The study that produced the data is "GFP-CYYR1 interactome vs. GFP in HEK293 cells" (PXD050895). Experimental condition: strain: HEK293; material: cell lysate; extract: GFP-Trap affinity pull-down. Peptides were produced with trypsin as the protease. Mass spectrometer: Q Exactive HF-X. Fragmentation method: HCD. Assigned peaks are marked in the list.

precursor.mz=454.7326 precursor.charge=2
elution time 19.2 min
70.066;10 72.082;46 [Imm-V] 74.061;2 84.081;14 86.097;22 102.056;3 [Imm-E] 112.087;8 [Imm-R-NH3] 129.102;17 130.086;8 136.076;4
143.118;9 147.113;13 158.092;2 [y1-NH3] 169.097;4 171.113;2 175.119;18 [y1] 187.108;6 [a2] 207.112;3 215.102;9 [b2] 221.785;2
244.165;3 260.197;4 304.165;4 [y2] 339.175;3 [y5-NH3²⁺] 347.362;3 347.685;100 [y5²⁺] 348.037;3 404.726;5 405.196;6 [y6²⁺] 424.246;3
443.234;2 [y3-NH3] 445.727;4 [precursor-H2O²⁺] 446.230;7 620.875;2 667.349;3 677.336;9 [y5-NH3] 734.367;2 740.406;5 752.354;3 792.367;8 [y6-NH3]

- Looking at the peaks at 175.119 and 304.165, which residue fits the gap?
  The distance between the peaks is 129.046, which fits the residue mass of glutamate (E), 129.043.

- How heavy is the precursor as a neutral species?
  The expression (m/z − 1.00728) × 2 evaluates to 907.451 Da.

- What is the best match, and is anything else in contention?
  VDSFRER (very likely)

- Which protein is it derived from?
  Proteasome activator complex subunit 3 (PSME3, P61289), residues 15 to 21.

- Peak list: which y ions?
  y1, y2, y5 and y6.

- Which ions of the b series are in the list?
  b2.